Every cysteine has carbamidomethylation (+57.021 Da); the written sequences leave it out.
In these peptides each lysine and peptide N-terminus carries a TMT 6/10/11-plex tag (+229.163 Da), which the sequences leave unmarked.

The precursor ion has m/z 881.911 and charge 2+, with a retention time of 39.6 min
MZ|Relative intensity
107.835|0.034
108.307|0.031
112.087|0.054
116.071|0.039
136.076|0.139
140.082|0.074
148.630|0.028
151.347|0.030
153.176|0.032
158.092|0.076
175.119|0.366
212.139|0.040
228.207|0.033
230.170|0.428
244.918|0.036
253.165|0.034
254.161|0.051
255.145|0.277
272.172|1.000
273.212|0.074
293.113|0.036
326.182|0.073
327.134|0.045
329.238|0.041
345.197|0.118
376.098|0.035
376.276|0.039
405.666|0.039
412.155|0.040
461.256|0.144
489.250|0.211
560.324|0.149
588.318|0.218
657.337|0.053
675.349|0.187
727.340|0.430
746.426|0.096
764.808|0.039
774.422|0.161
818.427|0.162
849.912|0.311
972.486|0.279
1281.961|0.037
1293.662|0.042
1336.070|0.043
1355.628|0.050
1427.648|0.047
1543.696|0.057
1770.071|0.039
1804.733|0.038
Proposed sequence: DGSVSVM[+15.9949]DYYEPR
Confidence: 99%
Modified residues: oxidation on M7
Chemical formula: C73[13C]4H116N17[15N]O27S
Matched intensity: 80%
From protein: CD109 antigen (Cd109, Q8R422)
Observed mass: 1761.807 Da
Labelled peaks: 175.119 y1 | 272.172 y2 | 727.340 y5 | 345.197 b1 | 489.250 b3 | 588.318 b4 | 675.349 b5 | 774.422 b6 | 158.092 y1-17 | 254.161 y2-18 | 255.145 y2-17 | 657.337 b5-18 | 972.486 b8-64 | 1427.648 b11-64 | 461.256 a3 | 560.324 a4 | 746.426 a6 | 849.912 precursor-64^2 | 293.113 YE internal | 327.134 YY internal | 112.087 immonium R-17 | 136.076 immonium Y | 230.170 intact tag

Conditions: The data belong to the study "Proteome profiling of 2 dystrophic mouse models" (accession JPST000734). Source species: Mus musculus. Conditions of this sample: strain: C57BL/6 background; material: tibialis anterior muscle; health: mixed: healthy and Duchenne muscular dystrophy models; time: 16 weeks of age; multiplexed genotypes: wild type, mdx, mdx52 (3 mice each); fraction: IEF fraction 09. Protease: trypsin. How were the spectra acquired? On Q Exactive, using HCD.